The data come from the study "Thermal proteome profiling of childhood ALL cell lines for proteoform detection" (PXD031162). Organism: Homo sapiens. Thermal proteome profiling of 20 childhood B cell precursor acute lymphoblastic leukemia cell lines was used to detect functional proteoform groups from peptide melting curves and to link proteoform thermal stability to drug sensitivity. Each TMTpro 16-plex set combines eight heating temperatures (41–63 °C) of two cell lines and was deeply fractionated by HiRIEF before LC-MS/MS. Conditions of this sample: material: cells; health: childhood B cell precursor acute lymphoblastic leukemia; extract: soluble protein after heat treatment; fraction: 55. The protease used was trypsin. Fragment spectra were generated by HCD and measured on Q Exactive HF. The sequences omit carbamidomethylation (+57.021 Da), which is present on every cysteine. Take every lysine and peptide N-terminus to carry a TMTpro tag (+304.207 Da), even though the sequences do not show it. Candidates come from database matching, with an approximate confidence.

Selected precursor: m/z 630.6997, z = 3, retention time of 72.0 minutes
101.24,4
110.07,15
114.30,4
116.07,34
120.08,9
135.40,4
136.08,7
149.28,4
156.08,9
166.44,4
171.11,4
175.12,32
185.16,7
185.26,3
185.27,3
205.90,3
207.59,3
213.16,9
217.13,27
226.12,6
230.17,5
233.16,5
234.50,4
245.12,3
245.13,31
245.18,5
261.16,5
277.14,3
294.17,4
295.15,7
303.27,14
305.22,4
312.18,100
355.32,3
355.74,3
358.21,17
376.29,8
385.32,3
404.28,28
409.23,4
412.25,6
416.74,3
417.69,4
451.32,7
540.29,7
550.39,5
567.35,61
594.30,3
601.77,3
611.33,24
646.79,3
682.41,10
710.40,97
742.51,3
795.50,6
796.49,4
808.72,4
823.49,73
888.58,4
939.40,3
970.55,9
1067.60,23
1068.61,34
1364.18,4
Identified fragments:
175.12,y1
312.18,y2
540.29,y4
611.33,y5
412.25,y7(2+)
970.55,y8
404.28,b1
567.35,b2
710.40,b3
823.49,b4
1067.60,b6
294.17,y2-18
295.15,y2-17
594.30,y5-17
376.29,a1
682.41,a3
795.50,a4
171.11,VA internal
185.16,LV-28 internal
213.16,LV internal
217.13,PF-28 internal
233.16,FL-28 internal
245.13,PF internal
261.16,FL internal
358.21,LPF internal
110.07,immonium H
120.08,immonium F
136.08,immonium Y
305.22,whole tag
Assignment: VYE(+14.02)LPFLVALDHR
Confidence: 0.85
Runners-up: none close
Elemental formula: C84[13C]7H141N19[15N]2O22; Calculated monoisotopic mass: 1889.0736 Da; Explained intensity: 75%; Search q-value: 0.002; Order taken from the database: L7-V8, L10-D11